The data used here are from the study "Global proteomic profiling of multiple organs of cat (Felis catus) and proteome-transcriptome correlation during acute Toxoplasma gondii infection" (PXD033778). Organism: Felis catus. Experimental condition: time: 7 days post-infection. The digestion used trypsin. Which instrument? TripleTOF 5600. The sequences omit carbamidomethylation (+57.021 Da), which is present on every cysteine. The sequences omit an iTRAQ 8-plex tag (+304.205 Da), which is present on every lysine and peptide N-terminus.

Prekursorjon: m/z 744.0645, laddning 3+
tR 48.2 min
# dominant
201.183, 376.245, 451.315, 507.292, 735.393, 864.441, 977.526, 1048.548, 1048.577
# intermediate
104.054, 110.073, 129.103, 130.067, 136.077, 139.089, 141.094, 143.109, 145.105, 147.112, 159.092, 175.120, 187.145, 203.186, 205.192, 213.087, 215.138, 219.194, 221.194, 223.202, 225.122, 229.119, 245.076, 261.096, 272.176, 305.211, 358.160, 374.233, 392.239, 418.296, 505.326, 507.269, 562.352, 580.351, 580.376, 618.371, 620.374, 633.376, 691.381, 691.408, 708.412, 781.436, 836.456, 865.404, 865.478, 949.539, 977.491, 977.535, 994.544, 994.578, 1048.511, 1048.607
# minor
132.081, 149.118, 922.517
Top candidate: AMLDELAMETLQEK, probability 99%
Theoretical neutral mass: 2229.1846 Da
Error: -5.8 ppm
Share of listed intensity explained: 49%
Protein: GRIP1 associated protein 1 (GRIPAP1, A0ABI7W379)
Species: Felis catus
Labelled peaks: b5 864.441; y1 451.315; b4 735.393; b6 977.526; b1 376.245; b2 507.292; b7 1048.577; b3 620.374; y2 580.351; cleaved tag 305.211; y3 708.412; y3-NH3 691.381; internal-TL 215.138; internal-DE 245.076; y2-H2O 562.352; internal-TL-CO 187.145; imm. M 104.054; internal-LDE 358.160; internal-LD 229.119